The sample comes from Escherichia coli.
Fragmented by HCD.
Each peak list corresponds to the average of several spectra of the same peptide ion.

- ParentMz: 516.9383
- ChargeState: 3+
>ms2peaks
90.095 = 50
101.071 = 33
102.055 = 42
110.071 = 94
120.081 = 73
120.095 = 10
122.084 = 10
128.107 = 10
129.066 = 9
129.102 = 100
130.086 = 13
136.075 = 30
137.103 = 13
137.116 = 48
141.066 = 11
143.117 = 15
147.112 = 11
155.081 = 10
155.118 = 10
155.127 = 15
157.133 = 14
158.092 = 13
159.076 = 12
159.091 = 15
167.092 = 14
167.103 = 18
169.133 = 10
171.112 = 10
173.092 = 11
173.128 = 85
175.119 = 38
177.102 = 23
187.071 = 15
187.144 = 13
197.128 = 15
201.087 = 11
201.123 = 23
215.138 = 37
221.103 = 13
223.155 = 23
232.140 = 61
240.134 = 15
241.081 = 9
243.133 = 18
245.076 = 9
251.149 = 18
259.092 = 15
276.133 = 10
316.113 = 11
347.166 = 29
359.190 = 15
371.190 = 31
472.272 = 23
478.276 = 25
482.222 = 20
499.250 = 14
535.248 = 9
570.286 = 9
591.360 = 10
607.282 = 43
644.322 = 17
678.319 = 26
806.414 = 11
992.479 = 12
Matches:
1. HIVGAIANEGDISSR[+10.0083] - 0.90
Molecular formula: C58[13C]6H107N17[15N]4O23 | Bond coverage: 6 of 14 | Protein: ATP-dependent RNA helicase DeaD (deaD, P0A9P6) | Position in protein: 503-517 | Organism: Escherichia coli | Order not shown by the fragments: H1-I2, V3-A5, A7-E9, G10-D11, S13-R15
What each peak is: {"Imm-H": 110.071, "Imm-E": 102.055, "b5": 478.276, "a2": 223.155, "y4": 472.272, "b2": 251.149, "y6": 644.322, "y3": 359.190, "b6": 591.360}